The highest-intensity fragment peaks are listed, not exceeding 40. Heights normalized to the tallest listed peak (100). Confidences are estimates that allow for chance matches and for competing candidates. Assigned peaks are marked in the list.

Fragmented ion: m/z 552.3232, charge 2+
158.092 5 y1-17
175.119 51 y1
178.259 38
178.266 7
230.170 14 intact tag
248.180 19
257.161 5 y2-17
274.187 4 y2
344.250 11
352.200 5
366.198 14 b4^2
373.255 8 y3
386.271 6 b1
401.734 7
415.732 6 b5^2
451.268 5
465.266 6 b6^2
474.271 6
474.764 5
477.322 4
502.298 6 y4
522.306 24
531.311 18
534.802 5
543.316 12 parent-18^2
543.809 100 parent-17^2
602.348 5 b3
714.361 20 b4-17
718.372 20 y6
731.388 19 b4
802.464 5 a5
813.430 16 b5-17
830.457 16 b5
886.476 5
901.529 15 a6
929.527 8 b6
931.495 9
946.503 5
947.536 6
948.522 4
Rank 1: [TMT6plex]-RSEEVVR
Confidence: probable, 95%
Other contenders: nothing close
Chemical formula: C43[13C]4H83N14[15N]O15
Matched intensity: 66%
Backbone bonds with an ion: 5 of 6
Order taken from the database: S2-E3

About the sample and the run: Taxon: Cricetulus griseus. Experimental condition: tmt channels: CHO-K1-IgG cells, CHL-YN-IgG cells, lung tissue (triplicates); fraction: 12. The enzyme used for digestion was trypsin. For these measurements the instrument was Orbitrap Fusion Lumos and fragmentation was done by HCD.